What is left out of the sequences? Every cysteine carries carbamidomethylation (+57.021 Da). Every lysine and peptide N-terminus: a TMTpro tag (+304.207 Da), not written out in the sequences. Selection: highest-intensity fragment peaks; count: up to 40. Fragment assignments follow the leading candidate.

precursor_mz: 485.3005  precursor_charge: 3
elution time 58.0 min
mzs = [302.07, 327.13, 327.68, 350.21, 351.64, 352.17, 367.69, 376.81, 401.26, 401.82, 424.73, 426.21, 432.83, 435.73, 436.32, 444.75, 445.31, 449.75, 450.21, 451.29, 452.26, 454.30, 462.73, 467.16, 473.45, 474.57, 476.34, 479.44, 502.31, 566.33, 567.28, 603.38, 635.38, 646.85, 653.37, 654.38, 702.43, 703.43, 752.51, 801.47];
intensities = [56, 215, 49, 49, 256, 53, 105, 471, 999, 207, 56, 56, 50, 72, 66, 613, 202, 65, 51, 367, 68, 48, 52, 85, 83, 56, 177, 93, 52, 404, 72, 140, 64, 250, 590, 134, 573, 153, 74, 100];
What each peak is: [(327.13, "y3^2"), (351.64, "b4^2"), (367.69, "y4-18^2"), (376.81, "y4^2"), (401.26, "b5^2"), (426.21, "y5^2"), (435.73, "b6-18^2"), (444.75, "b6^2"), (451.29, "y1"), (452.26, "y1 isotope"), (479.44, "precursor-18^3"), (566.33, "y2"), (567.28, "y2 isotope"), (603.38, "b3"), (635.38, "y3-18"), (653.37, "y3"), (654.38, "y3 isotope"), (702.43, "b4"), (703.43, "b4 isotope"), (752.51, "y4"), (801.47, "b5")]
Likeliest peptide: QGLVVSDK (prob. 99%)
Calculated mass: 1452.8797 Da
Error: -0.0 ppm
Explained intensity: 77%
Backbone bonds with an ion: 5 of 7
Taxon: Streptomyces formicae
Stretches of unproven order: Q1-L3

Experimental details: Sample from Streptomyces formicae. The sample: material: whole-cell biomass; medium: SFM agar; time: 5 days growth. Peptides were generated by digestion with trypsin. Setup: Orbitrap Eclipse, CID. Fragment tolerance: 0.5 m/z.